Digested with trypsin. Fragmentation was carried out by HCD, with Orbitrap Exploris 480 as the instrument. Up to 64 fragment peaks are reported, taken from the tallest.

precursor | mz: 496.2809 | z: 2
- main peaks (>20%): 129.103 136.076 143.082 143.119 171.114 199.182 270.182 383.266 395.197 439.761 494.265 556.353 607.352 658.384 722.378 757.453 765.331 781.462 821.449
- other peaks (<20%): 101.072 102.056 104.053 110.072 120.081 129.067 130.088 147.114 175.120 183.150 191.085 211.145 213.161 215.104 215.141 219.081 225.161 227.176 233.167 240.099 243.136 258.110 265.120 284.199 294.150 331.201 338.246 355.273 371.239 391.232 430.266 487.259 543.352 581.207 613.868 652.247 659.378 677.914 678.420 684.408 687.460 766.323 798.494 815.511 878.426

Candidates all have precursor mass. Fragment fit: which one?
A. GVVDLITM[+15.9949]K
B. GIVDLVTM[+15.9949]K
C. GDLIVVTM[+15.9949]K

GIVDLVTM[+15.9949]K, option B. b and y ions matched: 3 for A, 9 for B and 4 for C.

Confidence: 99%
Peak identities: 143.119 a(2), 722.378 y(6), 129.103 y(1)-H2O, 171.114 b(2), 821.449 y(7), 658.384 y(6)-CH4SO, 607.352 y(5), 395.197 y(3), 757.453 y(7)-CH4SO, 270.182 b(3), 494.265 y(4), 294.150 y(2), 543.352 y(5)-CH4SO, 331.201 y(3)-CH4SO, 104.053 imm M, 430.266 y(4)-CH4SO, 147.114 y(1), 130.088 y(1)-NH3